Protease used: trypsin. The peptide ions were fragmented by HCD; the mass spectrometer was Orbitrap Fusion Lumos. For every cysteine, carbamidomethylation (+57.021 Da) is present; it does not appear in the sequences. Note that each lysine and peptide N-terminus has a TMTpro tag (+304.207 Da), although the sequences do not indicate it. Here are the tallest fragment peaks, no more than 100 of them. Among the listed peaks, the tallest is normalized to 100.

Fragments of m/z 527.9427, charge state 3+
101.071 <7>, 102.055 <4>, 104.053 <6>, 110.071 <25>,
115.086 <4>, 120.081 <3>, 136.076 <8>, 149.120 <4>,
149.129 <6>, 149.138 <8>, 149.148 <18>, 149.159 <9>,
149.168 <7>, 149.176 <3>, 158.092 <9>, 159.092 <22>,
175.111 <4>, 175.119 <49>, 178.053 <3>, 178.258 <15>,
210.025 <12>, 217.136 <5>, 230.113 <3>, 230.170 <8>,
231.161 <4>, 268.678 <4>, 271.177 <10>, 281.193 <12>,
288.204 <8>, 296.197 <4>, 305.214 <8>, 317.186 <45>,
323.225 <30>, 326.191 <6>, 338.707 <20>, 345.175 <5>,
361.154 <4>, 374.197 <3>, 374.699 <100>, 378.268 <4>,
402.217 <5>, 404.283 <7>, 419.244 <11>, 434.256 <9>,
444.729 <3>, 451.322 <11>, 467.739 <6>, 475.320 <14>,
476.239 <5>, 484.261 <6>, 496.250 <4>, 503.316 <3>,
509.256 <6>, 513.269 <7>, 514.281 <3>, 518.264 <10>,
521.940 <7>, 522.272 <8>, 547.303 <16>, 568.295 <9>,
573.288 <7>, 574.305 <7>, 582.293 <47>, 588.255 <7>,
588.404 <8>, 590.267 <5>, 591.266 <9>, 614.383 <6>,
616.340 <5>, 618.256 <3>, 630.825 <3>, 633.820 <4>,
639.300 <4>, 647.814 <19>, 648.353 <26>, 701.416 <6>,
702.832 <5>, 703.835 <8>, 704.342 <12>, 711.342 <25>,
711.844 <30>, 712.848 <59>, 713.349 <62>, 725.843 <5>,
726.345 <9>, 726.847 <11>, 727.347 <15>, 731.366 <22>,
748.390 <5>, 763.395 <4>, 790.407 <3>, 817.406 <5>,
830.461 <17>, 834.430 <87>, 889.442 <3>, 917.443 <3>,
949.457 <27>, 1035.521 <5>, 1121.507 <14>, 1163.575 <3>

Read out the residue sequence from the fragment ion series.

At charge 3+, a precursor m/z of 527.9427 gives a neutral mass of 1580.806 Da.

y ladder (C-terminus first), start = water + proton (19.018):
y1 175.119: +156.101 = R
y2 288.204: +113.085 = L/I
y3 419.244: +131.040 = M
y4 547.303: +128.059 = Q
y5 648.353: +101.050 = T
y6 834.430: +186.077 = W
y7 949.457: +115.027 = D
y9 1121.507: +172.050 = tentatively D + G, order unknown
Between the last y ion and the whole peptide (MH+): 460.31 = R with the terminal +304.21

From a start of one proton (1.007), the b ions read from the N-terminal end:
b ion 748.390: +747.383 = a stretch of undetermined residues
b ion 1035.521: +287.131 = tentatively M + R, or T + W, order unknown
b ion 1163.575: +128.054 = Q
Subtract the last b ion from the whole peptide (MH+, less water): 400.23 = a stretch of undetermined residues

Putting the steps together: R<172.050>DWTQMLR. This is not a full sequence. Mass does not tell L from I, so L stands for either.

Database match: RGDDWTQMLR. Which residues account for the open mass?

GD weighs 172.048, for the gap of 172.050.
Whole peptide: calculated 1580.805 Da, measured 1580.806.

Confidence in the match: secure, 99%
What each peak is:
y1: 175.119
y2: 288.204
y3: 419.244
y4: 547.303
y5: 648.353
y6: 834.430
y7: 949.457
y9: 1121.507
b1++: 231.161
b3++: 317.186
b4: 748.390
b4++: 374.699
b5++: 467.739
b6: 1035.521
b6++: 518.264
b7: 1163.575
b7++: 582.293
b8++: 647.814
y1-NH3: 158.092
y2-NH3: 271.177
y3-NH3: 402.217
y6-NH3: 817.406
b3-NH3: 616.340
b4-NH3: 731.366
b5-NH3: 917.443
b6-H2O++: 509.256
b7-H2O++: 573.288
b8-NH3++: 639.300
precursor-H2O+++: 521.940
precursor-NH3+++: 522.272
TQ internal: 230.113
TQM internal: 361.154
immonium Q: 101.071
immonium M: 104.053
immonium W: 159.092
whole tag: 305.214